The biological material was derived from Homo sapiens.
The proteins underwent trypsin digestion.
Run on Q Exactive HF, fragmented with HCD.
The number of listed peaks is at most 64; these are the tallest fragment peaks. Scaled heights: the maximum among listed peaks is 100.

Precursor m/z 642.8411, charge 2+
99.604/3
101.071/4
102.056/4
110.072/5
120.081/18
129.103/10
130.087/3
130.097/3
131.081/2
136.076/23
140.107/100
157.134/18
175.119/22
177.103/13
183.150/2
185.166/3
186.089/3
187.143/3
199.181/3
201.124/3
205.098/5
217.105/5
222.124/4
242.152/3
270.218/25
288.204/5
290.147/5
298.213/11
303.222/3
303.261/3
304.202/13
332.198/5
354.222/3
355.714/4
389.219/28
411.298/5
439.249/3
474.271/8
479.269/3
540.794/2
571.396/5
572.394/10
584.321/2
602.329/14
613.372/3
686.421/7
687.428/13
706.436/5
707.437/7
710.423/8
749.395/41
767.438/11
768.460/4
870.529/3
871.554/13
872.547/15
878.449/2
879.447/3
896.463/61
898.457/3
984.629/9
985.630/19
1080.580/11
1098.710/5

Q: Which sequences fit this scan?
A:
1. GFK(prop)FFQK(prop)DR | 90%

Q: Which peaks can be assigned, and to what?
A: y1 at 175.119; y2 at 290.147; y3 at 474.271; y4 at 602.329; y5 at 749.395; y6 at 896.463; y7 at 1080.580; y7^2+ at 540.794; b2 at 205.098; b3 at 389.219; y4-H2O at 584.321; y6-H2O at 878.449; a2 at 177.103; internal-FK(prop)F at 479.269; immonium Q at 101.071; immonium F at 120.081